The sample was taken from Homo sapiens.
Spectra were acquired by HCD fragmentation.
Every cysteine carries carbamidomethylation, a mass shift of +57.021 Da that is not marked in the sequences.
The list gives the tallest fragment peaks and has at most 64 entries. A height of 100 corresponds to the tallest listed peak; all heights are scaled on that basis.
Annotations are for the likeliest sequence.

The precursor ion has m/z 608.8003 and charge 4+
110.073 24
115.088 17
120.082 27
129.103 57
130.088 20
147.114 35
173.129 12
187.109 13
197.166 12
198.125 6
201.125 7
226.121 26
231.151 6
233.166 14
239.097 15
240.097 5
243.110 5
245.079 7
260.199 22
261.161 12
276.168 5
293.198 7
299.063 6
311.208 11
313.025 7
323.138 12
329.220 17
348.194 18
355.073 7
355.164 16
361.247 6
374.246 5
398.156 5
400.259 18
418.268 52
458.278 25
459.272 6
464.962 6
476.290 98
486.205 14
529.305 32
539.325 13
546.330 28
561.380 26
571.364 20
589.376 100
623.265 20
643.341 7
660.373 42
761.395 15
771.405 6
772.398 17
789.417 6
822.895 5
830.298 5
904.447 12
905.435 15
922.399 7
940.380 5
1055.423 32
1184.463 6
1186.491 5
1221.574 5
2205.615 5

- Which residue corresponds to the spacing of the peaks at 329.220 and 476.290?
  Observed difference: 147.070. Matching residue: phenylalanine (F). Residue mass: 147.068.

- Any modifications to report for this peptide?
  No, none.

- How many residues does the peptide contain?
  21 residues long.

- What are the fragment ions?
  110.073 is imm(H) | 120.082 is imm(F) | 129.103 is y1-H2O+ | 130.088 is y1-NH3+ | 147.114 is y1+ | 198.125 is b2-H2O+ | 201.125 is y4-NH3++ | 226.121 is int PQ | 233.166 is int IF-CO | 243.110 is int NQ | 245.079 is int ED | 260.199 is y2+ | 261.161 is int IF | 311.208 is b3-H2O+ | 329.220 is b3+ | 348.194 is int SIF | 355.164 is int PQE | 361.247 is y3+ | 374.246 is int IFI | 398.156 is int EMH | 400.259 is y4-H2O+ | 418.268 is y4+ | 458.278 is b4-H2O+ | 476.290 is b4+ | 486.205 is int PQEM | 529.305 is y5-NH3+ | 546.330 is y5+ | 561.380 is a5+ | 571.364 is b5-H2O+ | 589.376 is b5+ | 623.265 is int PQEMH | 643.341 is y6-NH3+ | 660.373 is y6+ | 771.405 is y7-H2O+ | 772.398 is y7-NH3+ | 789.417 is y7+ | 904.447 is y8+ | 1221.574 is y11+

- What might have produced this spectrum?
  KSIFIPQEMHSTEDENQGTIK
Reliability: 99%
Could also be: none

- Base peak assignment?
  The annotation at m/z 589.376 is b5+, which stands for the first 5 residues (KSIFI), charge 1+.

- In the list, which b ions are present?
  b3, b4 and b5.

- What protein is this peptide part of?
  Mitogen-activated protein kinase kinase kinase kinase 3 (MAP4K3, Q8IVH8), residues 440 to 460.